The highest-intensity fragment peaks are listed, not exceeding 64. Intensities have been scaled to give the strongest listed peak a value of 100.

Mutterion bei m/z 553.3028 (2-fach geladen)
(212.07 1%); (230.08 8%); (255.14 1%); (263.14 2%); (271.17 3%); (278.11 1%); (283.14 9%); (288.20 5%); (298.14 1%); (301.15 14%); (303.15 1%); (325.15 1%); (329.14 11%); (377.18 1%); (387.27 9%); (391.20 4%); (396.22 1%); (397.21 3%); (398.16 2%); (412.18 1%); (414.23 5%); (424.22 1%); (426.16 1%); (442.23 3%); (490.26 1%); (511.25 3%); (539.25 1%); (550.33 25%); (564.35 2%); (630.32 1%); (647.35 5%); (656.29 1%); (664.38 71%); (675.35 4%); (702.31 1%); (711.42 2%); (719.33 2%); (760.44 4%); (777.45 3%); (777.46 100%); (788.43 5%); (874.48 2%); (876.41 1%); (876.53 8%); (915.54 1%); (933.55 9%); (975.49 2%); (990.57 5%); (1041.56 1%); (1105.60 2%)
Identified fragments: 288.20: y2; 387.27: y3; 550.33: y4; 664.38: y5; 777.46: y6; 876.53: y7; 933.55: y8; 990.57: y9; 230.08: b3; 329.14: b4; 442.23: b5; 719.33: b7; 271.17: y2-17; 647.35: y5-17; 760.44: y6-17; 212.07: b3-18; 424.22: b5-18; 539.25: b6-17; 702.31: b7-17; 301.15: a4; 414.23: a5; 1105.60: precursor; 263.14: int(YV); 278.11: int(NY); 377.18: int(NYV); 391.20: int(LNY); 490.26: int(VLNY)
Best match: N[Deamidated]GGVLNYVLR [99%]
Modified residues: deamidation on N1
Calculated mass: 1104.5928 Da
Share of listed intensity explained: 85%
Bond coverage: 8 of 9
Protein: Aconitate hydratase (acnA, A0A0H3CE29)
Protein positions: 880-889
Organism: Caulobacter vibrioides
Neutral mass: 1104.591 Da
Order not shown by the fragments: L9-R10

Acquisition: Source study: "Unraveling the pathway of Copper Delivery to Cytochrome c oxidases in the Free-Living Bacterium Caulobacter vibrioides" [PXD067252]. Taxon: Caulobacter vibrioides NA1000. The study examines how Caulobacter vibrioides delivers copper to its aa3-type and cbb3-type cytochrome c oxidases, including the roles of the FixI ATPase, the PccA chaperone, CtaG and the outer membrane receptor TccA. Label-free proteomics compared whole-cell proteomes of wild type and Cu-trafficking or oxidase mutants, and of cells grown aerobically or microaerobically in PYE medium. Recorded for this sample: strain: NA1000; material: whole cells. Proteolysis was carried out with trypsin. The mass spectrometer used for acquisition was timsTOF Pro.